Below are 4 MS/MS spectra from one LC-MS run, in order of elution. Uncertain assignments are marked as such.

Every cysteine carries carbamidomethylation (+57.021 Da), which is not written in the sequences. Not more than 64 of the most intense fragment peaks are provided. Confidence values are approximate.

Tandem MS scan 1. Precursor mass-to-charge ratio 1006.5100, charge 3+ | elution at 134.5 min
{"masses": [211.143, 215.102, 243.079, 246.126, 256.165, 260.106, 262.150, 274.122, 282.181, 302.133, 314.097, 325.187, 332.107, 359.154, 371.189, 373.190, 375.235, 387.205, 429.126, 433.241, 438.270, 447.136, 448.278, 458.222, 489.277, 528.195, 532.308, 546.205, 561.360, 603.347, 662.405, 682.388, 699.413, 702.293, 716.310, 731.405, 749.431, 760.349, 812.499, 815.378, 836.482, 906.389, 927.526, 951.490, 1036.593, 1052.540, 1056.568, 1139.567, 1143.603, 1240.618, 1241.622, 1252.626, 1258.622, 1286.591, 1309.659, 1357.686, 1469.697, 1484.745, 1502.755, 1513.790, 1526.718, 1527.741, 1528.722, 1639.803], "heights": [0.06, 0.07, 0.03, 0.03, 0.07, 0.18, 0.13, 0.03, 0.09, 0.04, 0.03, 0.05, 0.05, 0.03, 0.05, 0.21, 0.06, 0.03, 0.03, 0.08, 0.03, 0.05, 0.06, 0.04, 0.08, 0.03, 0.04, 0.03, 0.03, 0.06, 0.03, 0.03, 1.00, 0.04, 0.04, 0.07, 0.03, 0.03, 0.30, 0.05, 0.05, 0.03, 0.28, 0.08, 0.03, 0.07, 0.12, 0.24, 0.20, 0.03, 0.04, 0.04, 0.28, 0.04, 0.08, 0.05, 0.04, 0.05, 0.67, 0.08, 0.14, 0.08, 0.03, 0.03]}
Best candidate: DELIPEYLN[Deamidated]FIRGVVDSEDLPLNISR
ID confidence: tentative, 55%
Other possibilities: DELIPEYLNFIRGVVDSEDLPLNISR isolated at M+1 [speculative, 30%]
Measured neutral mass: 3016.508 Da
Annotation, taking the likeliest candidate:
* 699.413 = y6
* 812.499 = y7
* 927.526 = y8
* 1258.622 = y11
* 1143.603 = y10
* 262.150 = y2
* 1056.568 = y9
* 1513.790 = y14
* 489.277 = y4
* 215.102 = VD internal
* 256.165 = GVV internal
* 375.235 = y3
* 211.143 = IP internal
* 325.187 = PLN internal
* 447.136 = DSED internal
* 371.189 = GVVD internal
* 332.107 = DSE internal
* 1357.686 = y12
* 1241.622 = y11-H2O 13C
* 302.133 = VDS internal
* 682.388 = y6-NH3
* 438.270 = LPLN internal
* 314.097 = DSE-H2O internal
* 1240.618 = y11-H2O

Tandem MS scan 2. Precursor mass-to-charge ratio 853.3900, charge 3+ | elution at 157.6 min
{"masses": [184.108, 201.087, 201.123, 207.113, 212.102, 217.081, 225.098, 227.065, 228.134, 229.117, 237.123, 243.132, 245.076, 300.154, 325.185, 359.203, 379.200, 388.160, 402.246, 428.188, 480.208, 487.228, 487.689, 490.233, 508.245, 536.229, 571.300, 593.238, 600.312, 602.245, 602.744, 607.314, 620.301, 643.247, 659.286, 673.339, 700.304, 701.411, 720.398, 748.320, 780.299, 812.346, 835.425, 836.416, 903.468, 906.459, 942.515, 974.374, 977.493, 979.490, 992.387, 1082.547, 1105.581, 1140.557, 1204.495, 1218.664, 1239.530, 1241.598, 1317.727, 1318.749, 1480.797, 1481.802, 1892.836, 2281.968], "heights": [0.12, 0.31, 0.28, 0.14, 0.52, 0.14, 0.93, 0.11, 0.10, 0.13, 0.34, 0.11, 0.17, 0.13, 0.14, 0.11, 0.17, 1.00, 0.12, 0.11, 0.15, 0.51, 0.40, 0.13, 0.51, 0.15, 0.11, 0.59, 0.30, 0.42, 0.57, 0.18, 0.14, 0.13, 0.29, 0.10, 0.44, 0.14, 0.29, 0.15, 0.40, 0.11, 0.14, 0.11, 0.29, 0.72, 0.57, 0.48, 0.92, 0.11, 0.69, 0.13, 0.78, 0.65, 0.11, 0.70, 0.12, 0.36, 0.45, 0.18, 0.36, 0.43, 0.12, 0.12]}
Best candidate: EDFGGHHPDPN[Deamidated]LTYAADLVETMK
ID confidence: fair, 70%
Other possibilities: EDFGGHHPDPNLTYAADLVETMK isolated at M+1 [speculative, 25%]
Measured neutral mass: 2557.148 Da
Annotation, taking the likeliest candidate:
* 977.493 = y9
* 906.459 = y8
* 992.387 = b9
* 1140.557 = y10
* 602.744 = b11^2+
* 508.245 = y4
* 974.374 = b9-H2O
* 487.689 = b9-H2O^2+
* 780.299 = b7
* 1241.598 = y11
* 659.286 = b12^2+
* 720.398 = y6
* 607.314 = y5
* 379.200 = y3
* 245.076 = b2
* 835.425 = y7
* 217.081 = a2
* 490.233 = y4-H2O
* 300.154 = ADL internal
* 643.247 = b6
* 227.065 = b2-H2O

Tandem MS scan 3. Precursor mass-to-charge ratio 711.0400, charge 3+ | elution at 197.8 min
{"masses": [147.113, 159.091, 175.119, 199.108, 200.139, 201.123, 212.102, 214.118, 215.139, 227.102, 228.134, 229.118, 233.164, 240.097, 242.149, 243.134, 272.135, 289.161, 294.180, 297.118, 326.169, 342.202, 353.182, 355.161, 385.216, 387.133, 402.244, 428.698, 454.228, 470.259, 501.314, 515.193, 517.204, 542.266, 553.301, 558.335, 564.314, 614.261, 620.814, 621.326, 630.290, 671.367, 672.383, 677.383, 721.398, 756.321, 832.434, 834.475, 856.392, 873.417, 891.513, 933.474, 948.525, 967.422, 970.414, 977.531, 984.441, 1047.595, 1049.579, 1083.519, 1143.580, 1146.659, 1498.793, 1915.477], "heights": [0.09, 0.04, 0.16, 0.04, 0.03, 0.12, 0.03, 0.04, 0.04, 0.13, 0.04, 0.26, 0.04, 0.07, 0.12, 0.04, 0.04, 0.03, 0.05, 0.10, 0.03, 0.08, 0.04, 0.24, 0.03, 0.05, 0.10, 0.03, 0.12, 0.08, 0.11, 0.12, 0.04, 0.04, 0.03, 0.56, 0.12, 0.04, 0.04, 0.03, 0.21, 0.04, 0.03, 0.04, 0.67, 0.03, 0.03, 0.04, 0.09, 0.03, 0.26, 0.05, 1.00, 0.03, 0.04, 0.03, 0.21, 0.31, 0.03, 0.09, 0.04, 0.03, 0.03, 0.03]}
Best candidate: VEIQCPEQVVGGIYGVLNR isolated at M+1
ID confidence: good, 90%
Other possibilities: none
Modifications: only the fixed ones | Measured neutral mass: 2130.098 Da (M+1 peak)
Annotation:
* 948.525 = y9
* 721.398 = y6
* 558.335 = y5
* 1047.595 = y10
* 229.118 = b2
* 355.161 = PEQ internal
* 984.441 = b8
* 630.290 = b5
* 175.119 = y1
* 227.102 = PE internal
* 242.149 = IQ internal
* 515.193 = QCPE internal
* 454.228 = PEQV internal
* 201.123 = a2
* 501.314 = y4
* 402.244 = y3
* 1083.519 = b9
* 856.392 = b7
* 342.202 = b3
* 470.259 = b4
* 387.133 = CPE internal
* 834.475 = y7
* 228.134 = QV internal
* 272.135 = y2-NH3
* 214.118 = VGG internal
* 199.108 = PE-CO internal
* 243.134 = EI internal
* 215.139 = EI-CO internal
* 1146.659 = y11
* 385.216 = y3-NH3
* 289.161 = y2
* 200.139 = QV-CO internal
* 553.301 = PEQVV internal
* 967.422 = b8-NH3

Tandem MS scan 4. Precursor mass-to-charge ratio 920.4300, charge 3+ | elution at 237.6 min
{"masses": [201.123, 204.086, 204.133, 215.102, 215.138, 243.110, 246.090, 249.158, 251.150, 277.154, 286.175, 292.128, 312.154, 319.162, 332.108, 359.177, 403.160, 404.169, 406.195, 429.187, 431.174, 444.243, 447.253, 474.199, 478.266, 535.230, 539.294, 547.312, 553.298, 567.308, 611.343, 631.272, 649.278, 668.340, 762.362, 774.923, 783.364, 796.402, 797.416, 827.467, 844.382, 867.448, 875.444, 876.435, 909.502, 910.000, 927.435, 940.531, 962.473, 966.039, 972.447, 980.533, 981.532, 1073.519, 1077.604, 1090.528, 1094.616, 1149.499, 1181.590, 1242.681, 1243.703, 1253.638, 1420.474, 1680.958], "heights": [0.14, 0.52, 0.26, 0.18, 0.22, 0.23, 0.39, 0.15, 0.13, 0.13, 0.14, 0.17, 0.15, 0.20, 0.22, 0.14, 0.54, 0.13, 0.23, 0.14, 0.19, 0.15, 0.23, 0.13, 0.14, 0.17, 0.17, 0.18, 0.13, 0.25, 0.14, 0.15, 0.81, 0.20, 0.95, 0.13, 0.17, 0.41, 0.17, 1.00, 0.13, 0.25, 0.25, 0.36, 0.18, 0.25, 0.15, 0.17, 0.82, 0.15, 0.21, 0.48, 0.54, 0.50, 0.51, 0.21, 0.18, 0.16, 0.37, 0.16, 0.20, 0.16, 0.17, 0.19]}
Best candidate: VDTDIWNQYLEYQQSLLNESDGK isolated at M+1
ID confidence: fair, 70%
Other possibilities: VDTDIWNQYLEYQ[Deamidated]QSLLNESDGK [speculative, 15%]
Measured neutral mass: 2758.268 Da (M+1 peak)
Annotation, taking the likeliest candidate:
* 762.362 = y7
* 962.473 = y9
* 649.278 = y6
* 1073.519 = y10-NH3
* 204.133 = y2
* 875.444 = y8
* 406.195 = y4
* 332.108 = DTD internal
* 1090.528 = y10
* 972.447 = b8
* 319.162 = y3
* 431.174 = b4
* 215.102 = b2
* 535.230 = y5
* 631.272 = y6-H2O
* 429.187 = WNQ internal
* 844.382 = b7

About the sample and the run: The sample under study is from Homo sapiens. Sample conditions: material: colon mucosa biopsy (sigmoid); clinical group: ulcerative colitis (non-inflamed tissue); method: nanoLC C18, Q Exactive Plus, positive DDA, label-free. Fragmentation technique: HCD.